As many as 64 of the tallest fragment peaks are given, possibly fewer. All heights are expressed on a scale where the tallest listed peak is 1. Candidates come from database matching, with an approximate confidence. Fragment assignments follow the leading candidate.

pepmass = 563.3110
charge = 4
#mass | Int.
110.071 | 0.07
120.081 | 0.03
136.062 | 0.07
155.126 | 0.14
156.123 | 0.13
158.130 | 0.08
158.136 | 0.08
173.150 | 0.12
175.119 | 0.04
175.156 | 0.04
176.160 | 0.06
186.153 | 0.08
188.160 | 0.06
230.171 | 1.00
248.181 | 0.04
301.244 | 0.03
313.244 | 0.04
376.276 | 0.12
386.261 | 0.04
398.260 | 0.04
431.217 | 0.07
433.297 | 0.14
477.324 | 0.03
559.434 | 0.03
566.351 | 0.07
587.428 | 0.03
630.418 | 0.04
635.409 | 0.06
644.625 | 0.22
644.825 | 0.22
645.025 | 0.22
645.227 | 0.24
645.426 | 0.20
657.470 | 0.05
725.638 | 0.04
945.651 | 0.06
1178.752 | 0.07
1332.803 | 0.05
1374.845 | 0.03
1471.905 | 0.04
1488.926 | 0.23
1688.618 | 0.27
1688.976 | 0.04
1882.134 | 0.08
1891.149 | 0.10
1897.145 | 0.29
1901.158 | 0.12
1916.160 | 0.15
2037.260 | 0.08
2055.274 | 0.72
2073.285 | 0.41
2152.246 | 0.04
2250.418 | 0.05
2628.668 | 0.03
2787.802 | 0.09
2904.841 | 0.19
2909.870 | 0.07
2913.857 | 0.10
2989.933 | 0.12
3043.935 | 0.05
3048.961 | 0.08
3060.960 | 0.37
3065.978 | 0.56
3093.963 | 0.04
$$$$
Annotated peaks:
376.28: y1 +K[+229.1629]
477.32: y2 +T
1178.75: y7
1488.93: y10 +PGR
1374.85: y9-NH3
1471.91: y10-NH3
398.26: b2-H3PO4
301.24: a1
230.17: intact tag
Candidate: [+229.1629]-VS[+79.9663]VS[+79.9663]PGRTSGK[+229.1629]VTK[+229.1629] (prob. 0.90)
Mods: a TMT 6/10/11-plex tag on the N-terminus, phosphorylation on S2, phosphorylation on S4, a TMT 6/10/11-plex tag on K11 and a TMT 6/10/11-plex tag on K14
Precursor mass error: -0.2 ppm
Share of listed intensity explained: 19%
Backbone bonds with an ion: 4 of 13
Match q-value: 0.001
Organism: Homo sapiens
Neutral mass: 2249.215 Da

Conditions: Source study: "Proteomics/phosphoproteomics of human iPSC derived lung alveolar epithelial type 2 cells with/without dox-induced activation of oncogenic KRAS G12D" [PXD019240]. Sampled organism(s): Homo sapiens. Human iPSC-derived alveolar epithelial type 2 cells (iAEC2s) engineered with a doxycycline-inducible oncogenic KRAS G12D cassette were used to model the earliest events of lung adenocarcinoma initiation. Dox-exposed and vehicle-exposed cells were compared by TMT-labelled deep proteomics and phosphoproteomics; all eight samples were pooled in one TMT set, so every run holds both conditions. Conditions of this sample: strain: iPSC line with NKX2-1 GFP and SFTPC tdTomato reporters; material: iPSC-derived alveolar epithelial type 2 cells; genotype: doxycycline-inducible KRAS G12D in AAVS1; extract: phosphopeptide enrichment; tmt mix: doxycycline vs vehicle. The protein sample was treated with trypsin for digestion. Instrument: Q Exactive HF-X. Fragment peaks have been charge-reduced to 1+ wherever their charge could be determined.